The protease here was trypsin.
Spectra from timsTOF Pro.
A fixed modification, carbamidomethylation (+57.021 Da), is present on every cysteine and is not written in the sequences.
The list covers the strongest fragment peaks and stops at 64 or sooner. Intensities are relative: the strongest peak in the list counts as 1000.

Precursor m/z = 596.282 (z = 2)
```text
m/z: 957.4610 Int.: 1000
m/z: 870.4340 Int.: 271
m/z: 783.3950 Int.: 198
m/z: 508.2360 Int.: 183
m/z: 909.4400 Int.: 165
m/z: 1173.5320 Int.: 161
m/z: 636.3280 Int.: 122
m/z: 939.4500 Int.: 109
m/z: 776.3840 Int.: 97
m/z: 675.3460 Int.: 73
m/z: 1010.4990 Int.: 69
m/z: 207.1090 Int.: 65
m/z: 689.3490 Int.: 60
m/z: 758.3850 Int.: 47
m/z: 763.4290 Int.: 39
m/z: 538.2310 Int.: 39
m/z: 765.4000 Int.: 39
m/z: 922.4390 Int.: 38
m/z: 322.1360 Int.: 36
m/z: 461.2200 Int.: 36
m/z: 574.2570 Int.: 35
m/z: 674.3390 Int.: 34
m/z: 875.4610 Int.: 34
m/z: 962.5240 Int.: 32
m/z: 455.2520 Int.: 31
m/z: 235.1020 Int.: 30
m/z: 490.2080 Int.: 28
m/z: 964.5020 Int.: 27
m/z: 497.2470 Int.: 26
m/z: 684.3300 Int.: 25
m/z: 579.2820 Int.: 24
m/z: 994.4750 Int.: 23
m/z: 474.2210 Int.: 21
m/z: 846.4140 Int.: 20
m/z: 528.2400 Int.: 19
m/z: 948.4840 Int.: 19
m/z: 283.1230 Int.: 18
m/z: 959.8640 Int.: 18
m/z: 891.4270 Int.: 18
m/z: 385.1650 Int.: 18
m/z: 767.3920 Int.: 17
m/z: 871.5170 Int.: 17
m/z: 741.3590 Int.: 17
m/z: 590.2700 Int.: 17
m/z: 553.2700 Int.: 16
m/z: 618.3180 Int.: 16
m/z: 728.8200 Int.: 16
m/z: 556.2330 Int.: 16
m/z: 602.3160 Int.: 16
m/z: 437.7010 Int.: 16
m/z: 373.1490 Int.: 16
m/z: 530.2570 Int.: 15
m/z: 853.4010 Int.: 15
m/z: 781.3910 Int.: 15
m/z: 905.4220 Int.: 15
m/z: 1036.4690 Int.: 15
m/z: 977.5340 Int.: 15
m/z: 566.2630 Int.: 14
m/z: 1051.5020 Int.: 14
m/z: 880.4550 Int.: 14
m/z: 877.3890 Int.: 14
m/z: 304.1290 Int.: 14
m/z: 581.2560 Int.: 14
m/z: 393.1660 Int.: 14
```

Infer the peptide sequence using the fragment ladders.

Neutral mass 1190.549 Da (precursor m/z 596.282, 2+).

Starting from water plus a proton (19.018), the y series reads from the C-terminus:
y2 283.1230: +264.1052 = a mass that would fit T + Y
y4 508.2360: +225.1130 = a mass that would fit P + Q
y5 636.3280: +128.0920 = K
y6 783.3950: +147.0670 = F
y7 870.4340: +87.0390 = S
y8 957.4610: +87.0270 = S
MH+ minus the last y ion: 234.10 = a mass that would fit A + Y, or F + S, or H + P

b ladder, read from the N-terminal end, beginning with a proton (1.007):
b2 235.1020: +234.0947 = a mass that would fit A + Y, or F + S, or H + P
b3 322.1360: +87.0340 = S
b5 556.2330: +234.0970 = a mass that would fit A + Y, or F + S, or H + P
b6 684.3300: +128.0970 = K
b7 781.3910: +97.0610 = P
b8 909.4400: +128.0490 = Q
b9 1010.4990: +101.0590 = T
Remainder from the last b ion to MH+ minus water: 163.05 = Y

Together the steps give [234.0947]SSFKPQTY, with each open stretch written as its mass.

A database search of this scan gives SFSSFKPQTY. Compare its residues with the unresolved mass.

234.0947: SF, 234.100 by calculation
Its calculated mass is 1190.561 Da, and the precursor gives 1190.549.

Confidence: high
Assignments:
207.1090 → a2
235.1020 → b2
283.1230 → y2
304.1290 → b3-H2O
322.1360 → b3
508.2360 → y4
528.2400 → a5
538.2310 → b5-H2O
556.2330 → b5
618.3180 → y5-H2O
636.3280 → y5
684.3300 → b6
765.4000 → y6-H2O
781.3910 → b7
783.3950 → y6
853.4010 → y7-NH3
870.4340 → y7
891.4270 → b8-H2O
909.4400 → b8
939.4500 → y8-H2O
957.4610 → y8
1010.4990 → b9